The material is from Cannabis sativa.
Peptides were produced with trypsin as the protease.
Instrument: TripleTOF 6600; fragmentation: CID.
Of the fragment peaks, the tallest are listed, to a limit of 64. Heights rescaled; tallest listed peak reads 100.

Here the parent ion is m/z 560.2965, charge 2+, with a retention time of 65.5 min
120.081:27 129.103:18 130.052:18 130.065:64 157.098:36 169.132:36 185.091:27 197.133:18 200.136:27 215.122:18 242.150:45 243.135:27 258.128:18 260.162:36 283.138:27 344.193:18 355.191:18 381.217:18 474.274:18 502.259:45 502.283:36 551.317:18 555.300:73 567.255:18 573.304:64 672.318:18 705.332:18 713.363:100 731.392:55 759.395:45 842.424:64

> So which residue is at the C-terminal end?
Leucine or isoleucine [L/I].

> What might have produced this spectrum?
1) SPVAFAWTQL [99%]

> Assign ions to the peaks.
260.162: y2 +QL | 185.091: b2 +SP | 355.191: b4 +VA | 502.259: b5 +F | 573.304: b6 +A | 759.395: b7 +W | 242.150: y2-H2O | 243.135: y2-NH3 | 555.300: b6-H2O | 842.424: b8-H2O | 157.098: a2 | 474.274: a5 | 120.081: Imm-F

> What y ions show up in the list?
y2.